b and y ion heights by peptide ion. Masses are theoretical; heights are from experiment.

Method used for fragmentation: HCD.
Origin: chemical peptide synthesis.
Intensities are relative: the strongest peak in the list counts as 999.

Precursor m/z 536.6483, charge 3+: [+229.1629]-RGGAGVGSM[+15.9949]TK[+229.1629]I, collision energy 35
pk 132.10 86 [y1]
pk 222.15 29 [b2^2]
pk 314.69 228 [b5^2]
pk 364.22 314 [b6^2]
pk 369.23 29 [y4^2]
pk 386.27 57 [b1]
pk 392.73 400 [b7^2]
pk 412.74 29 [y5^2]
pk 436.25 685 [b8^2]
pk 489.36 999 [y2]
pk 500.31 86 [b3]
pk 509.77 285 [b9^2]
pk 519.30 57 [y8^2]
pk 560.29 86 [b10^2]
pk 590.41 913 [y3]
pk 628.37 171 [b5]
pk 737.44 86 [y4]
pk 784.46 171 [b7]
pk 824.47 29 [y5]
pk 871.49 86 [b8]
pk 881.50 86 [y6]

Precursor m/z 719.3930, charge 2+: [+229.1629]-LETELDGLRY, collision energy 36
pk 182.08 30 [y1]
pk 338.18 30 [y2]
pk 343.25 140 [b1]
pk 451.27 10 [y3]
pk 472.30 180 [b2]
pk 508.29 999 [y4]
pk 573.34 120 [b3]
pk 623.31 30 [y5]
pk 628.86 130 [b9^2]
pk 702.39 380 [b4]
pk 736.40 100 [y6]
pk 815.47 120 [b5]
pk 865.44 30 [y7]
pk 930.50 679 [b6]
pk 966.49 130 [y8]
pk 987.52 290 [b7]
pk 1095.53 150 [y9]
pk 1100.60 80 [b8]

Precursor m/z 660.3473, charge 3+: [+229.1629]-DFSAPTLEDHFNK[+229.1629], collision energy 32
pk 345.20 120 [b1]
pk 376.28 220 [y1]
pk 387.73 470 [y4^2]
pk 445.24 220 [y5^2]
pk 490.32 869 [y2]
pk 492.27 60 [b2]
pk 509.76 80 [y6^2]
pk 566.30 70 [y7^2]
pk 579.30 170 [b3]
pk 616.83 10 [y8^2]
pk 637.39 999 [y3]
pk 650.33 709 [b4]
pk 665.35 130 [y9^2]
pk 671.83 290 [b10^2]
pk 700.87 30 [y10^2]
pk 744.39 30 [y11^2]
pk 745.36 120 [b11^2]
pk 747.39 30 [b5]
pk 774.45 210 [y4]
pk 802.38 50 [b12^2]
pk 817.92 30 [y12^2]
pk 848.44 330 [b6]
pk 889.47 180 [y5]
pk 961.52 130 [b7]
pk 1018.52 120 [y6]
pk 1090.56 160 [b8]
pk 1131.60 20 [y7]
pk 1205.59 519 [b9]
pk 1232.65 20 [y8]
pk 1329.70 40 [y9]

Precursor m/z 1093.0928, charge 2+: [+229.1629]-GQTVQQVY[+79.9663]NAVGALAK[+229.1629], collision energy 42
pk 287.19 420 [b1]
pk 376.28 969 [y1]
pk 415.25 749 [b2]
pk 447.31 759 [y2]
pk 516.30 999 [b3]
pk 560.40 390 [y3]
pk 615.37 729 [b4]
pk 631.43 190 [y4]
pk 688.46 589 [y5]
pk 743.42 659 [b5]
pk 787.52 200 [y6]
pk 858.56 120 [y7]
pk 871.48 549 [b6]
pk 970.55 250 [b7]
pk 972.60 80 [y8]
pk 1213.58 40 [b8]
pk 1215.63 20 [y9]
pk 1327.62 60 [b9]
pk 1398.66 40 [b10]

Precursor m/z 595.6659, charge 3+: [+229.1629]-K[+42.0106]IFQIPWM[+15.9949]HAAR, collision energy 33
pk 175.12 70 [y1]
pk 200.64 20 [b1^2]
pk 227.63 30 [y4^2]
pk 246.16 50 [y2]
pk 257.18 90 [b2^2]
pk 301.15 20 [y5^2]
pk 317.19 60 [y3]
pk 330.72 310 [b3^2]
pk 394.19 70 [y6^2]
pk 394.75 190 [b4^2]
pk 400.28 260 [b1]
pk 442.71 919 [y7^2]
pk 451.29 70 [b5^2]
pk 454.25 210 [y4]
pk 499.26 30 [y8^2]
pk 513.36 869 [b2]
pk 601.29 160 [y5]
pk 660.43 500 [b3]
pk 787.37 120 [y6]
pk 788.49 999 [b4]
pk 884.42 739 [y7]
pk 901.57 290 [b5]
pk 997.50 30 [y8]